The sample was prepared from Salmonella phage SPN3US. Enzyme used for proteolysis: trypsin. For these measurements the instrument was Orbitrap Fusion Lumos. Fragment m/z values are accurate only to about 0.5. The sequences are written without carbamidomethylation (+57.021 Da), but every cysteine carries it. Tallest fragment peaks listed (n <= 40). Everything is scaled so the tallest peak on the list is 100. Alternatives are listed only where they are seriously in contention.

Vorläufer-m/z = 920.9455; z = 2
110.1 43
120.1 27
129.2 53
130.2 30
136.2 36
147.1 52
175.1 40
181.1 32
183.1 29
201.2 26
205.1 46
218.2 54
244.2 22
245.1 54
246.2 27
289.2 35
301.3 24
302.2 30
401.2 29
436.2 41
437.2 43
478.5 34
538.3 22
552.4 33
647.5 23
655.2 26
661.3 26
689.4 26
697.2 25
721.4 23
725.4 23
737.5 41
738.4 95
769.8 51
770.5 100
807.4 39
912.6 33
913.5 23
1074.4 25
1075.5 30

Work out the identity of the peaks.
147.1 (y1 +K), 218.2 (y2 +A), 289.2 (y3 +A), 436.2 (y4 +F), 725.4 (y7 +AAF), 647.5 (y13++), 205.1 (b2 +FG), 401.2 (b4 +VP), 129.2 (y1-H2O), 201.2 (y2-NH3), 807.4 (b8-H2O), 110.1 (immonium H), 136.2 (immonium Y)

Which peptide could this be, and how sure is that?
FGVPM(+15.99)GYGGPHAAFFAAK (99%)

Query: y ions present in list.
y1, y2, y3, y4, y7 and y13.